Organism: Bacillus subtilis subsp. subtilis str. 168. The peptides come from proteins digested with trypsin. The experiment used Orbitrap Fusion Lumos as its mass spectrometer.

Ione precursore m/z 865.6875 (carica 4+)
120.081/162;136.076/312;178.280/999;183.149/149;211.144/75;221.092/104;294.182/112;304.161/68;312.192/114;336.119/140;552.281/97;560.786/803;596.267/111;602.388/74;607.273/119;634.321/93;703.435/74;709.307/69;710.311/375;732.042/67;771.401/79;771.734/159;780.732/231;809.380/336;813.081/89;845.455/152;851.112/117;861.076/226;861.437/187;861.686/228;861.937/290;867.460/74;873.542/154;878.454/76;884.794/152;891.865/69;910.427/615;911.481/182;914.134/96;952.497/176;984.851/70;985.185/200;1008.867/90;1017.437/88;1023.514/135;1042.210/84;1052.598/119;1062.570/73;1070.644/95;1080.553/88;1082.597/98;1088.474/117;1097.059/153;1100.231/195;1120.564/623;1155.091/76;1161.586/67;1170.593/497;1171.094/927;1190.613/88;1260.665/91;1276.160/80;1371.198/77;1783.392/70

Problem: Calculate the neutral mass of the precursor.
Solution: First m/z − 1.00728, then × 4: 3458.721 Da.

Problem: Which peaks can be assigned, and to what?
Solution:
304.161  y_2 +ER
596.267  y_4 +YE
710.311  y_5 +N
809.380  y_6 +V
910.427  y_7 +T
1023.514  y_8 +L
1120.564  y_9 +P
560.786  y_9^2+
634.321  y_10^2+ +F
1155.091  y_19^2+
1190.613  y_20^2+ +A
914.134  y_24^3+
984.851  y_26^3+ +VL
1042.210  y_28^3+ +TA
1080.553  y_29^3+ +D
221.092  b_2 +YG
336.119  b_3 +D
607.273  b_6 +TAV
1097.059  b_21^2+
1170.593  b_22^2+ +F
780.732  b_22^3+
813.081  b_23^3+ +P
1161.586  b_22-H2O^2+
861.437  precursor-NH3^4+
183.149  internal PL-CO
211.144  internal PL
294.182  internal PLT-H2O
312.192  internal PLT
120.081  Imm-F
136.076  Imm-Y
861.686  precursor-NH3^4+ M+1
861.937  precursor-NH3^4+ M+2
985.185  y_26^3+ M+1
1171.094  b_22^2+ M+1

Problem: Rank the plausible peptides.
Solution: YGDTAVLSTATASKEPKPLDFFPLTVNYEER
Match probability: 99%

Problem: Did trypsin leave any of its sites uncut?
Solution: Yes: after K14 (1 in all).

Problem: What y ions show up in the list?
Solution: y2, y4, y5, y6, y7, y8, y9, y10, y19, y20, y24, y26, y28 and y29.

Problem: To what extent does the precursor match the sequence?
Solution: Calculated m/z: 865.6884; error: -1.1 ppm.

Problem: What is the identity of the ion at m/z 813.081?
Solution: mz=813.081; ion=b_23^3+; description=the first 23 residues (YGDTAVLSTATASKEPKPLDFFP), charge 3+